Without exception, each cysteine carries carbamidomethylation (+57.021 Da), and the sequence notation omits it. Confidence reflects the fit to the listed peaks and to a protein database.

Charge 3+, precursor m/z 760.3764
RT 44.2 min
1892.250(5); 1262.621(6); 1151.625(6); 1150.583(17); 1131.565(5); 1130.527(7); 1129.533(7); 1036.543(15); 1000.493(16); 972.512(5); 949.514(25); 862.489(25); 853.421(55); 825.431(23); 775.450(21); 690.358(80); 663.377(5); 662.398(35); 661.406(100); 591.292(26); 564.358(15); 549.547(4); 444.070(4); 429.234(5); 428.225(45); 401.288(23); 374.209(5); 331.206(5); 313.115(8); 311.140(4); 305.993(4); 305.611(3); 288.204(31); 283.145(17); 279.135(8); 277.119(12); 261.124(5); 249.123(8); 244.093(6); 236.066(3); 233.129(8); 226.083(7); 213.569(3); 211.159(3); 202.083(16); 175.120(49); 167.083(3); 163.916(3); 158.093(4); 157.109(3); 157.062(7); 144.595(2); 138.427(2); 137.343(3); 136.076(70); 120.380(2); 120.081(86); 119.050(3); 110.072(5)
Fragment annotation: 175.120 y1, 288.204 y2, 401.288 y3, 564.358 y4, 661.406 y5, 331.206 y5(2+), 775.450 y6, 862.489 y7, 949.514 y8, 1036.543 y9, 1150.583 y10, 428.225 b4, 591.292 b5, 690.358 b6, 853.421 b7, 1000.493 b8, 1129.533 b9, 157.109 y1-H2O, 158.093 y1-NH3, 825.431 a7, 202.083 NS internal, 226.083 EN-H2O internal, 233.129 PY-CO internal, 244.093 EN internal, 249.123 FE-CO internal, 261.124 PY internal, 277.119 FE internal, 283.145 YF-CO internal, 311.140 YF internal, 374.209 PYL internal, 120.081 imm(F), 136.076 imm(Y), 1130.527 b9 iso1
Assignment: RVGDYVYFENSSSNPYLIR - 0.99
Modified residues: none
Monoisotopic mass: 2278.1018 Da
Bonds covered: 15 of 18
Neutral mass: 2278.107 Da

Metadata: This one is from Homo sapiens. Ion dissociation was performed by HCD.